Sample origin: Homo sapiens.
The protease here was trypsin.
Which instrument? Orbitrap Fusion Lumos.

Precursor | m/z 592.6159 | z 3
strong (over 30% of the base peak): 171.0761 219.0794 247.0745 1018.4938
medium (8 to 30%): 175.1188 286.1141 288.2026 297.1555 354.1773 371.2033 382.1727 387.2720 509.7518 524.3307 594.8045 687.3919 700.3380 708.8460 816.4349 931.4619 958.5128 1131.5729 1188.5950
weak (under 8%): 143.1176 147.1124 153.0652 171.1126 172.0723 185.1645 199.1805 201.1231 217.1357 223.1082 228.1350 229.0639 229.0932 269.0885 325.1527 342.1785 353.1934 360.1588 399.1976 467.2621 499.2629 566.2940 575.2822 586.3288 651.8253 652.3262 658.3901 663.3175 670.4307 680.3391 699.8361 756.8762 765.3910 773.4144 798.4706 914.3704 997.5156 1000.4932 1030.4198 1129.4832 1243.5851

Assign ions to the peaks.
ion	m/z
y(8)	1018.4938
a(2)	219.0794
b(2)	247.0745
y(7)	931.4619
y(13)^2	708.8460
y(4)	524.3307
y(6)	816.4349
internal-GGNG	286.1141
y(2)	288.2026
y(5)	687.3919
y(8)^2	509.7518
y(1)	175.1188
y(3)	387.2720
y(10)^2	594.8045
y(10)	1188.5950
y(9)	1131.5729
y(13)-NH3^2	700.3380
internal-GGN	229.0932
internal-LG-CO	143.1176
internal-LG	171.1126
y(14)^2	765.3910
internal-GN	172.0723
y(12)^2	680.3391
y(13)-H2O^2	699.8361
y(8)-H2O	1000.4932
b(3)	360.1588
y(14)-NH3^2	756.8762
b(2)-H2O	229.0639
y(11)^2 M+1	652.3262
y(9)^2	566.2940
y(11)^2	651.8253
internal-IS	201.1231
internal-LGGN	342.1785
internal-LGG	228.1350

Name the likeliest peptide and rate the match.
DMLGGNGISDEYHVIR, 99%

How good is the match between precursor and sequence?
Expected m/z 592.6176; deviation -2.8 ppm.